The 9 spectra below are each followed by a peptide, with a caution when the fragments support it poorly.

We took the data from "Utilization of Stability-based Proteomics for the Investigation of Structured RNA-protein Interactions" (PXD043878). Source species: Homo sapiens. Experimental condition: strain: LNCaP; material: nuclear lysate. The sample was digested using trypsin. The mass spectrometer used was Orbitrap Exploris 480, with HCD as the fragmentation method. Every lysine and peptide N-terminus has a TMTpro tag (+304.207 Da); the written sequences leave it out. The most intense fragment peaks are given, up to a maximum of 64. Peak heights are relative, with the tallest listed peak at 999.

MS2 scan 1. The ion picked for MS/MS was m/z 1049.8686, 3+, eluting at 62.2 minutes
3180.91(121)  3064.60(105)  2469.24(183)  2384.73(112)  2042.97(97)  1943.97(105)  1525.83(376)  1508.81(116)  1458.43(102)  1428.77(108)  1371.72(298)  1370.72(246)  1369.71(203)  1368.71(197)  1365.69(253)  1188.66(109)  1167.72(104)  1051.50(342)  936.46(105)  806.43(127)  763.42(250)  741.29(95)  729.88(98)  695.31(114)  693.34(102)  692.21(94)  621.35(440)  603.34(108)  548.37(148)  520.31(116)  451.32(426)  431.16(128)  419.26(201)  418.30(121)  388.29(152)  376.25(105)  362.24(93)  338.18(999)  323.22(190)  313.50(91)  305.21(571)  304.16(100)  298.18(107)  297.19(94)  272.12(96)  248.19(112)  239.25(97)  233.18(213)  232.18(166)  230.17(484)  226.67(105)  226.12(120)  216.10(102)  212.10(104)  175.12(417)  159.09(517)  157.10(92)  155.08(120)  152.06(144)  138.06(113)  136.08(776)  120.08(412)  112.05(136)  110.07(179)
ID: NTTWEDVGLWDPSLTKNQDYR at M+1, 99%
Fragment assignments:
Y immonium	136.08
W immonium	159.09
y1	175.12
internal DVG	272.12
internal PSL	298.18
cleaved tag	305.21
y2	338.18
b1	419.26
internal WED	431.16
b2	520.31
b3-18	603.34
b3	621.35
y5	695.31
y10^2	763.42
b6	1051.50
y9	1428.77
y10-17	1508.81
y10	1525.83

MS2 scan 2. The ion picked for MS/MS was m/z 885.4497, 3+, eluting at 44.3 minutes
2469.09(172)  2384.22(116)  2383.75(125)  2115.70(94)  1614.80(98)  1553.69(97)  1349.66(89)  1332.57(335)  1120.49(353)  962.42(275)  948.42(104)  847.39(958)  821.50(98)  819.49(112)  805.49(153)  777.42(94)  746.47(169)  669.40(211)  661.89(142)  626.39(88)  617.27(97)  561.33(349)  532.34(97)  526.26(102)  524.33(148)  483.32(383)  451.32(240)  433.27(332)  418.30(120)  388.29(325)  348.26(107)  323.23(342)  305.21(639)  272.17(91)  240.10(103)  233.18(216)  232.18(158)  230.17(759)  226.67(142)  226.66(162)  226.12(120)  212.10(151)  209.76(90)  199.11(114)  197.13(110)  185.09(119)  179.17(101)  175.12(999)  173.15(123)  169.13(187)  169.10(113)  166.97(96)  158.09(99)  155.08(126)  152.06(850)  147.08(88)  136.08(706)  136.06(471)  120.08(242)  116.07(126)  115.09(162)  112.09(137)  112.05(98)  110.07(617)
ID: KLDVEEPDSAN(deam)SSFYSTR, 90%
Fragment assignments:
R-17 immonium	112.09
F immonium	120.08
Y immonium	136.08
y1-17	158.09
y1	175.12
cleaved tag	305.21
b3^2	483.32
y4	526.26
b6^2	661.89
y7	847.39
y8	962.42
y10	1120.49
y12	1332.57

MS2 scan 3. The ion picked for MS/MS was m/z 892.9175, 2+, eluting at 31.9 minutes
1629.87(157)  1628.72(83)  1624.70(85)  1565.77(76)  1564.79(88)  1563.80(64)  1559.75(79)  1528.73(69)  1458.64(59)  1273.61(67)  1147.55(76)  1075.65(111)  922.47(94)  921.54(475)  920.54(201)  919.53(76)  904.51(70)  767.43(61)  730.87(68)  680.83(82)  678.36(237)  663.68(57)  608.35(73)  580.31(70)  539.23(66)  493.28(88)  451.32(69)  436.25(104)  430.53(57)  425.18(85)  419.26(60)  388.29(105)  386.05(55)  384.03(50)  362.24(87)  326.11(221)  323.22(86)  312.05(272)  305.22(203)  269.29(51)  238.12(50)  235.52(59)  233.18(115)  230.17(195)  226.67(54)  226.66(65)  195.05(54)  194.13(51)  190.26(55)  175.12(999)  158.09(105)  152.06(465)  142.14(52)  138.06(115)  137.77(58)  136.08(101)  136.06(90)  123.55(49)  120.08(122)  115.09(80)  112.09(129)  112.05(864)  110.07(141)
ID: GMYYGRDVNVC(triox)R, 90%
Fragment assignments:
R-17 immonium	112.09
Y immonium	136.08
y1-17	158.09
y1	175.12
cleaved tag	305.22
y2	326.11
b1	362.24
y3	425.18
b2	493.28
y4	539.23
b9^2	680.83
b7	1147.55

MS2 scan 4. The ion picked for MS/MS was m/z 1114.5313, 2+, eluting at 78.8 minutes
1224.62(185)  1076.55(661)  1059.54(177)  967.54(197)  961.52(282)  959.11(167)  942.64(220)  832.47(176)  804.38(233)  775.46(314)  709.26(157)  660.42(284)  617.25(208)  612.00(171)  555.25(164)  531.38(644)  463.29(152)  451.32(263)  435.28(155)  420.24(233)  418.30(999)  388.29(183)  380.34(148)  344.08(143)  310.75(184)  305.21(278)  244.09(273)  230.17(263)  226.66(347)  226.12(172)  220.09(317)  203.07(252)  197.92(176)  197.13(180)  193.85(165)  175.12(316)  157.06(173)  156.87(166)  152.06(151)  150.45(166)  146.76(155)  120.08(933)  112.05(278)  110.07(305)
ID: LLEDGEDFNLGDALDSSN, 90%
Fragment assignments:
F immonium	120.08
y2-17	203.07
y2	220.09
internal GDA	244.09
cleaved tag	305.21
b1	418.30
b2	531.38
b3	660.42
b4	775.46
b5	832.47
b6	961.52
b7	1076.55

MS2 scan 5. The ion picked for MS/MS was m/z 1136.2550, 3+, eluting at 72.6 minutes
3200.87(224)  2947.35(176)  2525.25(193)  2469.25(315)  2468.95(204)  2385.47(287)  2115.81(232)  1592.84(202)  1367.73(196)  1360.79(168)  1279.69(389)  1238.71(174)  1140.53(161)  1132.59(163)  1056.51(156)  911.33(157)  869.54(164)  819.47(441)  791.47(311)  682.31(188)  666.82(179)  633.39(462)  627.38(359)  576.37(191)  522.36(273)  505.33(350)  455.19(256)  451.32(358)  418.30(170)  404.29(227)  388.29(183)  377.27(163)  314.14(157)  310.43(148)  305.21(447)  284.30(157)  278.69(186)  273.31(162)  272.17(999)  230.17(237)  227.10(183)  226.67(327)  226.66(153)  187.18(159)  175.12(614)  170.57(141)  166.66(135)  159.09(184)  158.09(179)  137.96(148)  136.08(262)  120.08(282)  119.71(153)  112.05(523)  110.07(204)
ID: VTAGWPSEPGQGDLNPESPAALGQDLLEPR at M+1, 80% or VTAGWPSEPGQGDLN(deam)PESPAALGQDLLEPR, 5%
The extra dalton could be deamidation or an isotope peak.
Fragment assignments for the leading candidate:
y1-17	158.09
W immonium	159.09
y1	175.12
y2	272.17
cleaved tag	305.21
internal PSE	314.14
b1	404.29
internal PGQGD	455.19
b2	505.33
b3	576.37
y5	627.38
b4	633.39
a5	791.47
b5	819.47
b8	1132.59
y12	1279.69
y15	1592.84

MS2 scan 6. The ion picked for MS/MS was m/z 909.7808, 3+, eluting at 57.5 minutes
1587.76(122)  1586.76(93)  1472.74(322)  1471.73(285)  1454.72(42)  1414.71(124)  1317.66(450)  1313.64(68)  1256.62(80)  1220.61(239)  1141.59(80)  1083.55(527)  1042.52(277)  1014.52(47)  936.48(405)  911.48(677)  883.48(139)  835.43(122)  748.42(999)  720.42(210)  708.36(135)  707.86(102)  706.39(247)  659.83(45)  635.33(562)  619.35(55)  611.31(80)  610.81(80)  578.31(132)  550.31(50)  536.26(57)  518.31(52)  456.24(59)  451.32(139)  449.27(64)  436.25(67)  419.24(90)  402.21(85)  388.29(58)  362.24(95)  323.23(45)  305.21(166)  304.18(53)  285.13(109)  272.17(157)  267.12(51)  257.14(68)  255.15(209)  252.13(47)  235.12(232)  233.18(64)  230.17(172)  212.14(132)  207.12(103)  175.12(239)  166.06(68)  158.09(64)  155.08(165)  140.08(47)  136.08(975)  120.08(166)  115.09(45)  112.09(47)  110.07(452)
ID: GSEGLYMVN(deam)GPPHFTESTVFPR, 99%
Fragment assignments:
H immonium	110.07
R-17 immonium	112.09
F immonium	120.08
Y immonium	136.08
internal GP	155.08
y1-17	158.09
y1	175.12
internal PH-28	207.12
internal PH	235.12
internal GPP	252.13
y2-17	255.15
internal HF-28	257.14
y2	272.17
internal HF	285.13
cleaved tag	305.21
b1	362.24
y3-17	402.21
y3	419.24
b2	449.27
y4	518.31
a3	550.31
b3	578.31
y10^2	610.81
y10^2 iso1	611.31
y5	619.35
b4	635.33
y6	706.39
y12^2	707.86
y12^2 iso1	708.36
a5	720.42
b5	748.42
y7	835.43
a6	883.48
b6	911.48
y8	936.48
a7	1014.52
b7	1042.52
y9	1083.55
b8	1141.59
y10	1220.61
b9	1256.62
b10	1313.64
y11	1317.66
y12	1414.71
y13	1471.73
y13 iso1	1472.74
y14	1586.76
y14 iso1	1587.76

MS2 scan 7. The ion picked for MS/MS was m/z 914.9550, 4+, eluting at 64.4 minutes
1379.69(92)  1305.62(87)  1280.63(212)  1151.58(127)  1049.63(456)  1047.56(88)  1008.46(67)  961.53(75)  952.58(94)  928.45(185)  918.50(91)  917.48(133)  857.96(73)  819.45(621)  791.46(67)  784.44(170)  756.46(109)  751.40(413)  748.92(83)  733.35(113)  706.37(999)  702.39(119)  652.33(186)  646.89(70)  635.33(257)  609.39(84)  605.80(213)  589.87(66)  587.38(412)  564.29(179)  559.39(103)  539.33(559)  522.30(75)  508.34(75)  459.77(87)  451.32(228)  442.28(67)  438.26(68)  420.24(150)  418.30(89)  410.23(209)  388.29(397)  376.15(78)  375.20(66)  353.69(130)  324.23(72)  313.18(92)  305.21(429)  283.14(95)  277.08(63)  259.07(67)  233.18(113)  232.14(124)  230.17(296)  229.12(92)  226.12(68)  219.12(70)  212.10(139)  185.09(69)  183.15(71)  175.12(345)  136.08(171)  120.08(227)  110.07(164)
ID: LKEAQNTCAM(ox)LTTFNEIDMSNIQEMR at M+1, 70% or LKEAQNTCAM(ox)LTTFN(deam)EIDMSNIQEMR, 15%
The extra dalton could be deamidation or an isotope peak.
Fragment assignments for the leading candidate:
F immonium	120.08
y1	175.12
cleaved tag	305.21
b1	418.30
b5^2	589.87
b6^2	646.89
b8^2	748.92
b9^2	784.44
b10^2	857.96
y8	1008.46

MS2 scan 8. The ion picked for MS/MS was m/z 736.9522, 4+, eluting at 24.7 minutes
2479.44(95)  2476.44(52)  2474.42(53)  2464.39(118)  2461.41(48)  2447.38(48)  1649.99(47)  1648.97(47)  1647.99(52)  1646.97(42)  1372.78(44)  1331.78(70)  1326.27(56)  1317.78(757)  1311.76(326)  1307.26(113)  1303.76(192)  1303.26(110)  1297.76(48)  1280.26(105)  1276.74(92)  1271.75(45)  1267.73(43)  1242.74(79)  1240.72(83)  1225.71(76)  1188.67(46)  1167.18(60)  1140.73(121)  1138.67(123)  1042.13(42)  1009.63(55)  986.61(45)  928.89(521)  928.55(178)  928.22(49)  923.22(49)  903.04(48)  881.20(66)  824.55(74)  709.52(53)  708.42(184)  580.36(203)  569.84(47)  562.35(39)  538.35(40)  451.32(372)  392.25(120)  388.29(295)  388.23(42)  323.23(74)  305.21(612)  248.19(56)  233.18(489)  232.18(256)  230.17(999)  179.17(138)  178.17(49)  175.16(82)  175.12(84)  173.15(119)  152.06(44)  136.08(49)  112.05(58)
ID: SKGSGSRPPTPKSSPQ(deam)K at M+1, 20% or SKGSGSRPPTPKSSPQK at M+2, 20%
The extra dalton could be deamidation or an isotope peak.
Fragment assignments for the leading candidate:
cleaved tag	305.21
b1	392.25
y1	451.32
y2-18	562.35
y2	580.36
b2	824.55
y16-18^2	1267.73
y16^2	1276.74

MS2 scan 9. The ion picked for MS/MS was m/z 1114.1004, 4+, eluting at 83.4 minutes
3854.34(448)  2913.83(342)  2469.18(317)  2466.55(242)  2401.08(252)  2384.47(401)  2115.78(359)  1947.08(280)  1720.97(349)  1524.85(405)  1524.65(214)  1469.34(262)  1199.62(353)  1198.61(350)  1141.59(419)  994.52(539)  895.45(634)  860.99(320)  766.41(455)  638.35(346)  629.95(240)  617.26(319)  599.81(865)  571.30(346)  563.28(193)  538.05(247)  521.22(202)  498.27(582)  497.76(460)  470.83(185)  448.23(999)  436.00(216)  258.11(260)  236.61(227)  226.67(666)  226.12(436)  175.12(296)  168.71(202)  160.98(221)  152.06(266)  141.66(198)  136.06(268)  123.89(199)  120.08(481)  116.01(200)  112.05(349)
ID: DAFQEVFGLAVVVGEAGQSNIAPQPVGYAAGLKGAQER at M+1, 65% or DAFQEVFGLAVVVGEAGQSNIAPQ(deam)PVGYAAGLKGAQER, 15% or DAFQEVFGLAVVVGEAGQSN(deam)IAPQPVGYAAGLKGAQER, 5%
The extra dalton could be deamidation or an isotope peak.
Fragment assignments for the leading candidate:
F immonium	120.08
y1	175.12
internal GEA	258.11
b3	638.35
b4	766.41
y14^2	860.99
b5	895.45
b6	994.52
b7	1141.59
b8	1198.61
b8 iso1	1199.62
y12	1524.85
y14	1720.97
b33^2	1947.08